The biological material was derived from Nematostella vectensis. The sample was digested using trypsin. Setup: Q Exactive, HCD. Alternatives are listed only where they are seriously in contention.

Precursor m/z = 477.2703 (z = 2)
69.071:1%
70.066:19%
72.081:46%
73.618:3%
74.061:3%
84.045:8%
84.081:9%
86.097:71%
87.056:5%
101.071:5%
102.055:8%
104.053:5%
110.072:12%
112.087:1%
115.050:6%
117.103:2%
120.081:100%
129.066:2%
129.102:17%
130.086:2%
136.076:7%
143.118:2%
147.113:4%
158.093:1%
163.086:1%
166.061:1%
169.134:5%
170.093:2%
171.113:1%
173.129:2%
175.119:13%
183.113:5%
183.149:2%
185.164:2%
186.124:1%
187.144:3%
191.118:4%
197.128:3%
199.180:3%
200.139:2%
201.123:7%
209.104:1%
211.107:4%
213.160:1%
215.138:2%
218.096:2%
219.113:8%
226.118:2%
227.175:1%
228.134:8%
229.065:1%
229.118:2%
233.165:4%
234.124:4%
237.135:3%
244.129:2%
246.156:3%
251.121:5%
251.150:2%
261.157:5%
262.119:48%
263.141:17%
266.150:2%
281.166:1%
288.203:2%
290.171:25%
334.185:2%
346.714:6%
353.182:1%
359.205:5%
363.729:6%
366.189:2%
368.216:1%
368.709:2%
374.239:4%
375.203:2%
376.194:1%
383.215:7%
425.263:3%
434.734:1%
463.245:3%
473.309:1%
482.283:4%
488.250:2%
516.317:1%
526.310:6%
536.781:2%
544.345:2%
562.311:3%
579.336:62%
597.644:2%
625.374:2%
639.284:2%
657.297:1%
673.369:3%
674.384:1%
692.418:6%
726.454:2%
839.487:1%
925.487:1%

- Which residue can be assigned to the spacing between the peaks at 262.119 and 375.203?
  The spacing of 113.084 matches leucine or isoleucine (L/I), whose residue mass is 113.084.

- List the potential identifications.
  (+43.01)-AFLPVHAR
Certainty: 85%
Other possibilities: none

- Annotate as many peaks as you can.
  120.081 -> imm F | 86.097 -> imm L/I | 579.336 -> y5 | 262.119 -> b2 | 72.081 -> imm V | 290.171 -> y5(2+) | 70.066 -> imm P | 175.119 -> y1 | 110.072 -> imm H | 383.215 -> y3 | 115.050 -> b1 | 692.418 -> y6 | 346.714 -> y6(2+) | 169.134 -> internal PV-CO | 87.056 -> a1 | 482.283 -> y4 | 234.124 -> a2 | 246.156 -> y2 | 197.128 -> internal PV | 237.135 -> internal VH | 562.311 -> y5-NH3 | 366.189 -> y3-NH3 | 334.185 -> internal PVH | 375.203 -> b3 | 112.087 -> imm R-NH3 | 158.093 -> y1-NH3 | 839.487 -> y7 | 209.104 -> internal HA

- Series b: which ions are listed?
  b1, b2 and b3.